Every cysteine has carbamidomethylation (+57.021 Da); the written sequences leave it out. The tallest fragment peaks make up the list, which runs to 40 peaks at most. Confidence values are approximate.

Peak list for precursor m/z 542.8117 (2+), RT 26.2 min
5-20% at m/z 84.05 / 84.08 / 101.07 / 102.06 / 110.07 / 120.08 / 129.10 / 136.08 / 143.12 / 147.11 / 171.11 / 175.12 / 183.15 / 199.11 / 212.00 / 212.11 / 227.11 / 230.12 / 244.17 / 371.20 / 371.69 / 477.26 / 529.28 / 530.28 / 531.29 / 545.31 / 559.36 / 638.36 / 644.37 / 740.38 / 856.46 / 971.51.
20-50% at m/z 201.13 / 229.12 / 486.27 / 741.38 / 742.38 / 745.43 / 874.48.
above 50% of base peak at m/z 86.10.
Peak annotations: 175.12 (y1); 545.31 (y4); 644.37 (y5); 745.43 (y6); 874.48 (y7); 971.51 (y8); 486.27 (y8^2); 856.46 (y7-H2O); 477.26 (y8-H2O^2); 183.15 (a2); 84.05 (E-H2O immonium); 86.10 (L/I immonium); 101.07 (Q immonium); 102.06 (E immonium)
ID: LPETVEQLR
Chance of being right: 0.99
Alternative assignments: -
PTMs: none | Molecular formula: C47H81N13O16 | Intensity explained: 40% | Taxon: Homo sapiens | Neutral mass: 1083.609 Da | Termini: one end was not made by the enzyme | Residues whose order the peaks leave open: E6-L8

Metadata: The sample was sourced from Homo sapiens. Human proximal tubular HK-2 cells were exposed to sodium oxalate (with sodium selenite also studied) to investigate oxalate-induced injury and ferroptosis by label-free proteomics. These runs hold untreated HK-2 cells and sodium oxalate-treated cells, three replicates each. Sample details: strain: HK-2; material: cells. Peptides were generated by digestion with trypsin. The mass spectrometer used was Q Exactive, with HCD as the fragmentation method.